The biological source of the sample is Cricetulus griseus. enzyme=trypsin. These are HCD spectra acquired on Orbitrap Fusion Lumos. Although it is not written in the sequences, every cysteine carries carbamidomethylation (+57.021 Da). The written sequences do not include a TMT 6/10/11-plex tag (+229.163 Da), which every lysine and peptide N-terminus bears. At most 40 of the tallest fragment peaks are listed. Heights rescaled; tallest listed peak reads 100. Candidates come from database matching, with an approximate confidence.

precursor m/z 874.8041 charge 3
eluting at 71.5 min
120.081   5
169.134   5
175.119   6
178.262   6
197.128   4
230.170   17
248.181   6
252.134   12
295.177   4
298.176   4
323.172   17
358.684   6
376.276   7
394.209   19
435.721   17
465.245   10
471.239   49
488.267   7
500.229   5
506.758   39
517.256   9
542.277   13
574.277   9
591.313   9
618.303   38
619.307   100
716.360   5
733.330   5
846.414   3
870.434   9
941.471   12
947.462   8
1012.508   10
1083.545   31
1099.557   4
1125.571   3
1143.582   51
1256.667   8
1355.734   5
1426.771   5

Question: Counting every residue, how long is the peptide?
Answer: Its length is 24 residues.

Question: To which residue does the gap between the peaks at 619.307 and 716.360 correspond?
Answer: The observed gap, 97.053, agrees with the residue mass of proline (P), 97.053.

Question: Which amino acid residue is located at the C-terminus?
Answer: R, that is, arginine.

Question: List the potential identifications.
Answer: NSGMPPGAAAIAVLPVTLDTPMNR
Estimated probability: 99%

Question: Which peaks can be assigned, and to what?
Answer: 175.119 [y1], 517.256 [y4], 618.303 [y5], 733.330 [y6], 846.414 [y7], 947.462 [y8], 1143.582 [y10], 1256.667 [y11], 1355.734 [y12], 1426.771 [y13], 488.267 [b3], 619.307 [b4], 716.360 [b5], 870.434 [b7], 941.471 [b8], 1012.508 [b9], 1083.545 [b10], 500.229 [y4-17], 1125.571 [y10-18], 471.239 [b3-17], 591.313 [a4], 169.134 [int(PV-28)], 197.128 [int(PV)], 252.134 [int(PPG)], 298.176 [int(PVT)], 323.172 [int(PPGA)], 394.209 [int(PPGAA)], 465.245 [int(PPGAAA)], 230.170 [intact tag]

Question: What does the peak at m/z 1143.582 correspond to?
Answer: Peak at m/z 1143.582, assigned y10: the last 10 residues (PVTLDTPMNR), charge 1+.

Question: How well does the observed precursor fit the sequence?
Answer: Theoretical m/z = 874.8030, thus error = +1.2 ppm.